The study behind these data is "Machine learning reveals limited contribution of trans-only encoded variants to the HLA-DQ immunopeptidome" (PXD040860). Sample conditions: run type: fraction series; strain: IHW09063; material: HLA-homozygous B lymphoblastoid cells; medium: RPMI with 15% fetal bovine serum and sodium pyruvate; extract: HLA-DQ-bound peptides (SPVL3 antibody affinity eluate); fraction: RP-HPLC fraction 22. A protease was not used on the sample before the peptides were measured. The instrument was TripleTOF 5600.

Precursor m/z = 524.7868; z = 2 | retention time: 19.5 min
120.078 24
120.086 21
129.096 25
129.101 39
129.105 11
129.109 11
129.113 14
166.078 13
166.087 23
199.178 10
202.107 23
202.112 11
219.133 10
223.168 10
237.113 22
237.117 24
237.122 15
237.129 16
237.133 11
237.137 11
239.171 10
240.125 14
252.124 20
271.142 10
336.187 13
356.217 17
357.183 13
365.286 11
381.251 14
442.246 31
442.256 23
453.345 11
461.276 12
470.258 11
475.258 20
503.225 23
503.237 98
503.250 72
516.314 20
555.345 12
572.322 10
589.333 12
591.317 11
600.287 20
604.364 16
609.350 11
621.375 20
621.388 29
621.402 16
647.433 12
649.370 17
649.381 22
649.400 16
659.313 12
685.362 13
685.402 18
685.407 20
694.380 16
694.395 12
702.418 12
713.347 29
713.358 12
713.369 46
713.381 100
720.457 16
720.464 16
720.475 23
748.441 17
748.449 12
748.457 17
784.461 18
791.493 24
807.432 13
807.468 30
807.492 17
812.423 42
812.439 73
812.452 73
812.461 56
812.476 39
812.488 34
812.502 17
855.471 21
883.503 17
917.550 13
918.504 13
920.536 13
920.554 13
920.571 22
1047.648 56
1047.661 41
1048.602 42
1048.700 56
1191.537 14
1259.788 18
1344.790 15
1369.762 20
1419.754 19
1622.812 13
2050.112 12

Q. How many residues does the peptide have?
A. It contains 9 residues.

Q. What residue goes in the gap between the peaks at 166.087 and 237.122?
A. Spacing 71.035 -> alanine (A), residue mass 71.037.

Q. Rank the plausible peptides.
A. RM(ox)AQPIVAF (99%)

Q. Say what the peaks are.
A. 713.38 (b6+), 503.24 (b4+), 812.44 (b7+), 442.25 (b8++), 120.08 (imm(F)), 166.09 (y1+), 855.47 (a8+), 252.12 (b4++), 600.29 (b5+), 883.50 (b8+), 649.37 (b6-CH4SO+), 748.44 (b7-CH4SO+), 237.12 (y2+), 381.25 (int PIVA), 129.11 (a1+), 357.18 (b6++), 336.19 (y3+)

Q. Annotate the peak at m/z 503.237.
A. m/z 503.237 is due to b4+, that is, the first 4 residues (RMAQ), charge 1+.